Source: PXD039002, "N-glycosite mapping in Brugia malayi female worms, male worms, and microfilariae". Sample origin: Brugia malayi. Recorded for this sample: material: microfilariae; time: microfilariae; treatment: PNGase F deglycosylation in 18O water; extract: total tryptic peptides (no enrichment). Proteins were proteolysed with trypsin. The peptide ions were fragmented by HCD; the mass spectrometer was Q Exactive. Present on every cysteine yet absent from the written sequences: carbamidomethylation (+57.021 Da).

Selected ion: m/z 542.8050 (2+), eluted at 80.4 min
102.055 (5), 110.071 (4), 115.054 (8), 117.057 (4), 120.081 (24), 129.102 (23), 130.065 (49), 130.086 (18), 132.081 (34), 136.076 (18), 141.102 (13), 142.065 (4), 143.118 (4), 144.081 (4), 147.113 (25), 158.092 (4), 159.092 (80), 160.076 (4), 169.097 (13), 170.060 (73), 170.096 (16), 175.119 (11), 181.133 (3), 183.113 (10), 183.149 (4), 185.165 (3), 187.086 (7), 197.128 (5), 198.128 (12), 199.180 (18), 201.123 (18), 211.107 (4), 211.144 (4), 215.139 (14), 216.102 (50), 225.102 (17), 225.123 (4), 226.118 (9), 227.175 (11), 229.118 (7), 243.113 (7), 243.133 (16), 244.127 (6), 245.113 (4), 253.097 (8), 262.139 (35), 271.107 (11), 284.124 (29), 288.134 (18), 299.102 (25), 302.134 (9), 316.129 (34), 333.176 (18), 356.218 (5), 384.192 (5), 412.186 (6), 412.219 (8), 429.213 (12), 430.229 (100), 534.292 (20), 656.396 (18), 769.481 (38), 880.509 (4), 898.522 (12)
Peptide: WELIIPADK (high, 99%)
Mods: none
Chemical formula: C52H81N11O14
Bonds covered: 7 of 8
Observed mass: 1083.595 Da
Residues the ladder does not order: none
Explained peaks: 147.113 (y1), 262.139 (y2), 333.176 (y3), 430.229 (y4), 656.396 (y6), 769.481 (y7), 898.522 (y8), 316.129 (b2), 429.213 (b3), 129.102 (y1-H2O), 130.086 (y1-NH3), 244.127 (y2-H2O), 245.113 (y2-NH3), 412.219 (y4-H2O), 880.509 (y8-H2O), 288.134 (a2), 534.292 (precursor-NH3++), 141.102 (internal PA-CO), 169.097 (internal PA), 183.149 (internal IP-CO), 199.180 (internal LI-CO), 211.144 (internal IP), 215.139 (internal EL-CO), 225.123 (internal EL-H2O), 227.175 (internal LI), 243.133 (internal EL), 284.124 (internal PAD), 356.218 (internal ELI), 102.055 (Imm-E), 159.092 (Imm-W)